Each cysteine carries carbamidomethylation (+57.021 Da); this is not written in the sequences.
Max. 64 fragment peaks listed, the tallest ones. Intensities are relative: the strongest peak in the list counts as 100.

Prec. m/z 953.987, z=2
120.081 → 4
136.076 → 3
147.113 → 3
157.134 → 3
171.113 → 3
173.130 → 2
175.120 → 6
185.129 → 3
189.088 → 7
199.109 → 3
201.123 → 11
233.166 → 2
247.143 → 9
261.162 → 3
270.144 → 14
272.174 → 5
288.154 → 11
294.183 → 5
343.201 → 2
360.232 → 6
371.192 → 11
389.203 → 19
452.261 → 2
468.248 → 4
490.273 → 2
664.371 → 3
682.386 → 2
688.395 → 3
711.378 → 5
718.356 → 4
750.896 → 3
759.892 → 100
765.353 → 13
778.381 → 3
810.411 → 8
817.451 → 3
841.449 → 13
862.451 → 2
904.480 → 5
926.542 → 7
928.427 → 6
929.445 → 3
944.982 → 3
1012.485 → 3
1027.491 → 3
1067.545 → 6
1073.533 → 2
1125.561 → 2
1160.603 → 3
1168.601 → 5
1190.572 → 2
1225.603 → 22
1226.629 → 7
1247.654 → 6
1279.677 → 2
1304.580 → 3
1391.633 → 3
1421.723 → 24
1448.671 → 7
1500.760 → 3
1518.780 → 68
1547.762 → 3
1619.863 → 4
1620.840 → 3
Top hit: TSVTPPVGTYSELESALR
Reliability: very high
Modified residues: none | Calculated mass: 1905.9684 Da | Explained intensity: 72% | Cleavages seen: 11 of 17
Annotation:
120.081 → 4 ?
136.076 → 3 Imm-Y
147.113 → 3 ?
157.134 → 3 int. AL-CO
171.113 → 3 int. TP-CO
173.130 → 2 int. VT-CO
175.120 → 6 y1+
185.129 → 3 int. AL
189.088 → 7 b2+
199.109 → 3 int. TP
201.123 → 11 int. VT
233.166 → 2 ?
247.143 → 9 ?
261.162 → 3 ?
270.144 → 14 b3-H2O+
272.174 → 5 ?
288.154 → 11 b3+
294.183 → 5 int. PPV
343.201 → 2 ?
360.232 → 6 ?
371.192 → 11 b4-H2O+
389.203 → 19 b4+
452.261 → 2 ?
468.248 → 4 b5-H2O+
490.273 → 2 ?
664.371 → 3 b7-H2O+
682.386 → 2 b7+
688.395 → 3 y6+
711.378 → 5 y13++
718.356 → 4 ?
750.896 → 3 y14-H2O++
759.892 → 100 y14++
765.353 → 13 ?
778.381 → 3 ?
810.411 → 8 y15++
817.451 → 3 y7+
841.449 → 13 ?
862.451 → 2 ?
904.480 → 5 y8+
926.542 → 7 ?
928.427 → 6 ?
929.445 → 3 ?
944.982 → 3 parent-H2O++
1012.485 → 3 ?
1027.491 → 3 ?
1067.545 → 6 y9+
1073.533 → 2 ?
1125.561 → 2 ?
1160.603 → 3 ?
1168.601 → 5 y10+
1190.572 → 2 ?
1225.603 → 22 y11+
1226.629 → 7 ?
1247.654 → 6 ?
1279.677 → 2 ?
1304.580 → 3 ?
1391.633 → 3 ?
1421.723 → 24 y13+
1448.671 → 7 ?
1500.760 → 3 y14-H2O+
1518.780 → 68 y14+
1547.762 → 3 ?
1619.863 → 4 ?
1620.840 → 3 ?

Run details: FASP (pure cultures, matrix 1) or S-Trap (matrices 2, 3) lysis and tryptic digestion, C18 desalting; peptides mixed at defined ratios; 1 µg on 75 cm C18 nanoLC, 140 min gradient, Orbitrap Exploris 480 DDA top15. Proteolytic enzyme: trypsin. The mass spectrometer used was Orbitrap Exploris 480, with HCD as the fragmentation method.